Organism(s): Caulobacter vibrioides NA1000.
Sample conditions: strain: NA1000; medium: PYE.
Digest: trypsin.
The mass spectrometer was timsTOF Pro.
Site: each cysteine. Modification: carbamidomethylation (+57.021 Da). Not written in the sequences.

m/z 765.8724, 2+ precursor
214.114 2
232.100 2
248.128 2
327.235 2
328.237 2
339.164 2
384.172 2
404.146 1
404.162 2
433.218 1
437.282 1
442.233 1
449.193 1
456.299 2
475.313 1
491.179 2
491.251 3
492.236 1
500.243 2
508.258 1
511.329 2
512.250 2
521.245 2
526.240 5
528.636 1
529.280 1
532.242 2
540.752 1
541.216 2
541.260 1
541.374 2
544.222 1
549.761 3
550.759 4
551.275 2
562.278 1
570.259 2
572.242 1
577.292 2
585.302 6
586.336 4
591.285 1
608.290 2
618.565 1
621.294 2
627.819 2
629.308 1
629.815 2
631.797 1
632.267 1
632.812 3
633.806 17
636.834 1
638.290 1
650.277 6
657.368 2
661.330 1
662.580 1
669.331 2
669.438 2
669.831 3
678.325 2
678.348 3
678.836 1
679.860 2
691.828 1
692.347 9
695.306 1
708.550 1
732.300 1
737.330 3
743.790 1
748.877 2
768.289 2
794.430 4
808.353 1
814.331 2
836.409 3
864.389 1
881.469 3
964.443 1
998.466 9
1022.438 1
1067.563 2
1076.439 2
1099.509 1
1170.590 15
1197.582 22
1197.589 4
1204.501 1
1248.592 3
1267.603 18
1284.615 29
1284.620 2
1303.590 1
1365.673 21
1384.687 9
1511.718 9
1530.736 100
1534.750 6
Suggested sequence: KVVQMAHSCGVSVE
Confidence in the match: confident, 99%
Not ruled out: n/a
Elemental formula: C63H107N19O21S2; Mass error: -1.8 ppm; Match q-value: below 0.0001; Neutral mass: 1529.730 Da; Peptide ends: one end was not made by the enzyme
Peak annotations: {"1530.736": "precursor", "1365.673": "b13-H2O", "1267.603": "b12-NH3", "633.806": "b12-H2O^2", "692.347": "b13^2", "650.277": "y6", "794.430": "b7", "1197.589": "b11", "586.336": "b5", "881.469": "b8", "549.761": "b10^2", "512.250": "b9-H2O^2", "1284.620": "b12", "521.245": "b9^2", "657.368": "b6", "327.235": "b3", "1076.439": "y10", "1303.590": "y12", "541.260": "b10-NH3^2", "437.282": "b4-H2O", "540.752": "b10-H2O^2", "632.267": "y6-H2O", "1204.501": "y11"}